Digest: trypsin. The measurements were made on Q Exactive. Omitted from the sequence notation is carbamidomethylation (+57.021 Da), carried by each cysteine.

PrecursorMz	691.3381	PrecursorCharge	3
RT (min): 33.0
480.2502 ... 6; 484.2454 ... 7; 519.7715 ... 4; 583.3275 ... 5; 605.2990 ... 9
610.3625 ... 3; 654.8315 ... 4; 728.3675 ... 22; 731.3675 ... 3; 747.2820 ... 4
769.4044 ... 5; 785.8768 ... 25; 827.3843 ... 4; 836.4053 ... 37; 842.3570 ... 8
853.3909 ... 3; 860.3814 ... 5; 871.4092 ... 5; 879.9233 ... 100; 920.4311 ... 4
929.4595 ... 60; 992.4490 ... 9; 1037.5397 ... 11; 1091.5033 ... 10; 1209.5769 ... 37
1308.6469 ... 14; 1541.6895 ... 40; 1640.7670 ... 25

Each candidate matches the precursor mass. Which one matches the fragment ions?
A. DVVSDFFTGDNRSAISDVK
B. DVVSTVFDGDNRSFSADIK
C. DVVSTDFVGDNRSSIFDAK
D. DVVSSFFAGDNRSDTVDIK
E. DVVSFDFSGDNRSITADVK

Select C (DVVSTDFVGDNRSSIFDAK).

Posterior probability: 99%
What each peak is: 879.9233 = y16^2+, 929.4595 = y17^2+, 1209.5769 = y11, 836.4053 = y15^2+, 785.8768 = y14^2+, 728.3675 = y13^2+, 1308.6469 = y12, 1037.5397 = y9, 605.2990 = y11^2+, 484.2454 = b5-H2O, 480.2502 = y4, 871.4092 = y16-NH3^2+, 654.8315 = y12^2+, 920.4311 = b9, 827.3843 = y15-H2O^2+